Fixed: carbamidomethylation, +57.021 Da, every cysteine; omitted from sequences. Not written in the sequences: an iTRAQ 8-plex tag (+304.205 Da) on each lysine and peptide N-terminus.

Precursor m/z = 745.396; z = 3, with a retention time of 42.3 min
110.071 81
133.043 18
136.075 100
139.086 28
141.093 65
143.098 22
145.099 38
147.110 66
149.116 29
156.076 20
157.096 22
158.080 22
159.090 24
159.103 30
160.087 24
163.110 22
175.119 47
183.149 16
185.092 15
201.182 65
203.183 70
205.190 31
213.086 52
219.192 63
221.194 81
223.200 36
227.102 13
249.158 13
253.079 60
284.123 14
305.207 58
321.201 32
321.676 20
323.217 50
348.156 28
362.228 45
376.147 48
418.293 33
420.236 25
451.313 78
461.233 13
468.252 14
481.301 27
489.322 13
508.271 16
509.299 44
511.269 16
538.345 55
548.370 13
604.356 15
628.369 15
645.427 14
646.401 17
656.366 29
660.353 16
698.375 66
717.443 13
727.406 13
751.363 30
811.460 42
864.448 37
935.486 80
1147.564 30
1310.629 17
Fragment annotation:
Imm-C(cam) 133.043
Imm-Y 136.075
int(APD) 284.123
b1 362.228
int(PDY) 376.147
y1 451.313
y2 538.345
y3 698.375
b4 751.363
y4 811.460
b5 864.448
b6 935.486
b8 1147.564
b9 1310.629
Candidate: GQTCIAPDYILCSK (very high)
Modified residues: only the fixed ones
Chemical formula: C83[13C]14H160N24[15N]2O29S2
Share of listed intensity explained: 29%
Measured neutral mass: 2233.166 Da
Stretches of unproven order: Q2-C4, P7-D8

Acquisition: Origin (species): Penaeus vannamei. For digestion, trypsin was used. The measurements were made on Q Exactive HF.